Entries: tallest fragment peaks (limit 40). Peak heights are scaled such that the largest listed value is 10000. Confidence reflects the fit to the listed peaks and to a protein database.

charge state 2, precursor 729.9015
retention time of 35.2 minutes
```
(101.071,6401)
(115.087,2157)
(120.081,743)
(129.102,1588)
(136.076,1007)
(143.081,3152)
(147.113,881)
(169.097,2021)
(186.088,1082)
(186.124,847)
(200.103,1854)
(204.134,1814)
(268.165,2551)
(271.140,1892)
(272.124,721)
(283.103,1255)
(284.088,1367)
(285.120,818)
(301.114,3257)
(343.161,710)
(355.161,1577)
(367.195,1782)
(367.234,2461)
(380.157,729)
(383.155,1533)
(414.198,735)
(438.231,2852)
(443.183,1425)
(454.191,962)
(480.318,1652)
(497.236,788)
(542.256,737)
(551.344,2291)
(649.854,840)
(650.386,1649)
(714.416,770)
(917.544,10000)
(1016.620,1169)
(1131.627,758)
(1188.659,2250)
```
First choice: AAQGDVPAVVLAYGK
Confidence in the match: 0.99
Mods: none
Formula: C66H107N17O20
Calculated monoisotopic mass: 1457.7878 Da
Precursor error: +0.4 ppm
Bond coverage: 10 of 14
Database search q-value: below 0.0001
Precursor neutral mass: 1457.788 Da
Residues the ladder does not order: P7-V9, V10-L11
Marked peaks:
101.071  Q immonium
115.087  a2+
129.102  y1-H2O+
136.076  Y immonium
143.081  b2+
147.113  y1+
169.097  internal-PA
186.088  internal-QG
186.124  y2-H2O+
200.103  internal-AQ
204.134  y2+
268.165  internal-VPA
271.140  b3+
272.124  internal-GDV
301.114  internal-QGD
367.195  y3+
367.234  internal-VPAV
438.231  y4+
443.183  b5+
480.318  internal-PAVVL
542.256  b6+
649.854  y13-H2O++
650.386  y6+
917.544  y9+
1016.620  y10+
1131.627  y11+
1188.659  y12+

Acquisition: Digested with trypsin. MS used: Q Exactive.